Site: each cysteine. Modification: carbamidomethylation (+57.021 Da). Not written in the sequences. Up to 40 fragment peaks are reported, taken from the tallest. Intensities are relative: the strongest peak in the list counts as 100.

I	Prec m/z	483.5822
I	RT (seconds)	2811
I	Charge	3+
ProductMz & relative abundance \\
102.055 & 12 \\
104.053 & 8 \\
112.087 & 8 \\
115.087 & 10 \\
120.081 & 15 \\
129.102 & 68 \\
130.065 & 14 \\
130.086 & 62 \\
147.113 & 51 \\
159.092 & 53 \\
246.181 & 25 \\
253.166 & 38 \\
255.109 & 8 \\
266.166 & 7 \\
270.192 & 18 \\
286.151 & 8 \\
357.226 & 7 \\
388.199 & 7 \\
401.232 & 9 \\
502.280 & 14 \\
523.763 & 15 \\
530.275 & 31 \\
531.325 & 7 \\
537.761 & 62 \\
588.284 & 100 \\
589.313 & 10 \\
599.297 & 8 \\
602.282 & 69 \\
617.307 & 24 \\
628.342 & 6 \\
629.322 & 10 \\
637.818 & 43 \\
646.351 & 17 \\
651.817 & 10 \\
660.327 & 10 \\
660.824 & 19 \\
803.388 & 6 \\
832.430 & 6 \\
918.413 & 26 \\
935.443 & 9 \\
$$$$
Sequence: LRMESWDREVK
Posterior probability: 0.99
PTMs: none | Elemental formula: C62H101N19O19S | Cleavages seen: 9 of 10 | Protein match: NADH dehydrogenase [ubiquinone] 1 beta subcomplex subunit 9 (Ndufb9, Q9CQJ8) | Location: 128-138 | Order taken from the database: L1-R2
Ion assignments:
- y1, 147.113
- y2, 246.181
- y4, 531.325
- y4++, 266.166
- y5, 646.351
- y6, 832.430
- b2, 270.192
- b3, 401.232
- b4, 530.275
- b5, 617.307
- b6, 803.388
- b7, 918.413
- b8++, 537.761
- b9++, 602.282
- b10++, 651.817
- y1-H2O, 129.102
- y1-NH3, 130.086
- y5-H2O, 628.342
- y5-NH3, 629.322
- b2-NH3, 253.166
- b5-H2O, 599.297
- a4, 502.280
- a5, 589.313
- int(RE), 286.151
- imm(E), 102.055
- imm(M), 104.053
- imm(R-NH3), 112.087
- imm(W), 159.092

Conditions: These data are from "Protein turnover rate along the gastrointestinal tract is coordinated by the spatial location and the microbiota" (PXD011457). Organism: Mus musculus. Conditions of this sample: fraction: SAX fraction pH 11. Proteins were subjected to digestion with trypsin. The experiment used HCD for fragmentation.